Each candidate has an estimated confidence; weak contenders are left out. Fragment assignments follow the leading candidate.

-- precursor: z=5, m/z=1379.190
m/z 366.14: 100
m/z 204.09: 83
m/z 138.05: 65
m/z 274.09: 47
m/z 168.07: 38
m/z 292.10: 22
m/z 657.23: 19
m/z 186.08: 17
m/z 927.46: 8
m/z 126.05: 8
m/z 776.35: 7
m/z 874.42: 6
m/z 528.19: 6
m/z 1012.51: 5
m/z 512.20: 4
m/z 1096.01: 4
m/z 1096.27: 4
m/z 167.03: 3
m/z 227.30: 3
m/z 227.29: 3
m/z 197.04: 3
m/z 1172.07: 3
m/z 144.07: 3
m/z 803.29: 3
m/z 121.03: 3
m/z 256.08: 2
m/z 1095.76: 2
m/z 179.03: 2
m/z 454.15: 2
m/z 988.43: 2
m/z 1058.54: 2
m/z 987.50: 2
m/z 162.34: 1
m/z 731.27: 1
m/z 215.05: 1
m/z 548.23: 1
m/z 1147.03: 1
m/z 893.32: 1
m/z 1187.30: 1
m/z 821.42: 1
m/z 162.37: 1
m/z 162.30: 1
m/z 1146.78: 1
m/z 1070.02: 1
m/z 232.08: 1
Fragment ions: no assignments
Possible peptides: no confident match
Observed mass: 6890.914 Da

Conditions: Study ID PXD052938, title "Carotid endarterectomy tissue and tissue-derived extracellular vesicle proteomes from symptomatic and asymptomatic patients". Sample organism: Homo sapiens. Proteolytic enzyme: trypsin. Fragmentation by HCD; spectra measured on Orbitrap Exploris 480.